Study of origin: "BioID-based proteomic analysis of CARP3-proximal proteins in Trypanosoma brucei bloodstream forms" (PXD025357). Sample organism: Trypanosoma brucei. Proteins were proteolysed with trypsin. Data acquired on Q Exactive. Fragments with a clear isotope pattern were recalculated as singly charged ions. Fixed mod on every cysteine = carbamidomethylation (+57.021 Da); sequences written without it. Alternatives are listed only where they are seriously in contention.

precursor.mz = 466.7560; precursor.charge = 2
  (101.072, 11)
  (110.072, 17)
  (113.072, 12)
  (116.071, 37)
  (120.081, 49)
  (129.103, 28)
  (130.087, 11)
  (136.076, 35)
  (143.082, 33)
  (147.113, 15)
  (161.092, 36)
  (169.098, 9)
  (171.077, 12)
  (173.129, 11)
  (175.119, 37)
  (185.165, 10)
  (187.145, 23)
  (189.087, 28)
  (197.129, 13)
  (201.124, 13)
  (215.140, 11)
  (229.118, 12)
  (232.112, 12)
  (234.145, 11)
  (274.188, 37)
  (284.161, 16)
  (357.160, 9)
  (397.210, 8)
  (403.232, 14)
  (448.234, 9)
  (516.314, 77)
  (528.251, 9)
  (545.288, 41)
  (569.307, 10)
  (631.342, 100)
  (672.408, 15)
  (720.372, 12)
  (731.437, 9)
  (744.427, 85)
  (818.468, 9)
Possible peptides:
* STLDLEVR (0.99)
Formula: C39H69N11O15 | Calculated monoisotopic mass: 931.4975 Da | Precursor mass error: -0.0 ppm | Backbone bonds with an ion: 6 of 7 | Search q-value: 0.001 | From protein: Leucine-rich repeat protein (LRRP), putative (Tb04.5E12.40, Q580F0)
Assigned peaks:
161.092 → a2+
171.077 → b2-H2O+
175.119 → y1+
187.145 → TL-CO internal
189.087 → b2+
197.129 → TL-H2O internal
201.124 → LD-CO internal
215.140 → TL internal
229.118 → LD internal
274.188 → y2+
284.161 → b3-H2O+
403.232 → y3+
516.314 → y4+
631.342 → y5+
744.427 → y6+